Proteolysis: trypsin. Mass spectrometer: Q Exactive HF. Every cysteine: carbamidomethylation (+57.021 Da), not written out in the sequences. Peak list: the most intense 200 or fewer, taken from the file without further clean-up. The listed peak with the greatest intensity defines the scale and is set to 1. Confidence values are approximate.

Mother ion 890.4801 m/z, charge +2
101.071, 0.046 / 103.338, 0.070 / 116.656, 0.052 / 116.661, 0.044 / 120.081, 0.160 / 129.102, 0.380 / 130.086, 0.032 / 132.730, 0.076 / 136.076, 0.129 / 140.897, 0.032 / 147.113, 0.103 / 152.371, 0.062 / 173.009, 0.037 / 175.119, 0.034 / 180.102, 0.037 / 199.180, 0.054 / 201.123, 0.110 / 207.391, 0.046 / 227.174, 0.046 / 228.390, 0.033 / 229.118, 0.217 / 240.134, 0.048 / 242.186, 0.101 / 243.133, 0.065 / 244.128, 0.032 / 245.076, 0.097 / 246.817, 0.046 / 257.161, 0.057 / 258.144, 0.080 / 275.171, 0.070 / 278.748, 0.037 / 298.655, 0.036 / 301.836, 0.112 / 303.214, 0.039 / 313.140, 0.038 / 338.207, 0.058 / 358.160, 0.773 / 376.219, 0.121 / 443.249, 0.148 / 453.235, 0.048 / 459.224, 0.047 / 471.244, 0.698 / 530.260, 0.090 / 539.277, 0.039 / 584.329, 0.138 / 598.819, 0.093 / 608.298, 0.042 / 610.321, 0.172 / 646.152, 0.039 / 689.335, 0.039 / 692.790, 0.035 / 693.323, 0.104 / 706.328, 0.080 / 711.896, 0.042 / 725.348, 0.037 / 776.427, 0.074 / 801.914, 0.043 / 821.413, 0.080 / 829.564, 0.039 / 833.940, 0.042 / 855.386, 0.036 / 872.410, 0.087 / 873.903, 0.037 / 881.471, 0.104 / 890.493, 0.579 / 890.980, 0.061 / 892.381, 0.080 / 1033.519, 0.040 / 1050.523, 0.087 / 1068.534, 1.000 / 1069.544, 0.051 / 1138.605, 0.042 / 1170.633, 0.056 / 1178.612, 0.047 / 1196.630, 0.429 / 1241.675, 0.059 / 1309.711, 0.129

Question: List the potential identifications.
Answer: IDELIKPVFDAYTQK (confident)

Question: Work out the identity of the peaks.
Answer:
- Q immonium, 101.071
- F immonium, 120.081
- y1-H2O, 129.102
- y1-NH3, 130.086
- Y immonium, 136.076
- y1, 147.113
- int. LI-CO, 199.180
- a2, 201.123
- int. LI, 227.174
- b2, 229.118
- int. IK, 242.186
- int. EL, 243.133
- int. DE, 245.076
- y2-H2O, 257.161
- y2-NH3, 258.144
- y2, 275.171
- b3, 358.160
- y3, 376.219
- a4, 443.249
- b4-H2O, 453.235
- int. PVFD, 459.224
- b4, 471.244
- int. PVFDA, 530.260
- y4, 539.277
- b5, 584.329
- y10 2+, 598.819
- y5, 610.321
- int. PVFDAY, 693.323
- y12 2+, 711.896
- y6, 725.348
- y13 2+, 776.427
- y14 2+, 833.940
- y7-NH3, 855.386
- y7, 872.410
- parent-H2O 2+, 881.471
- y9-H2O, 1050.523
- y9, 1068.534
- y9 isotope, 1069.544
- b10, 1170.633
- y10-H2O, 1178.612
- y10, 1196.630
- b11, 1241.675
- y11, 1309.711

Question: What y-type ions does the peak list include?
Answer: y1, y2, y3, y4, y5, y6, y7, y9, y10, y11, y12, y13 and y14.

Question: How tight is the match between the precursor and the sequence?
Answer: The calculated m/z comes out at 890.4800, for an error of +0.1 ppm.

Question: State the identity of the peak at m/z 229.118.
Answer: The annotation at m/z 229.118 is b2, which stands for the first 2 residues (ID), charge 1+.

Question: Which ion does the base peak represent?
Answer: The peak at m/z 1068.534 is y9: the last 9 residues (PVFDAYTQK), charge 1+.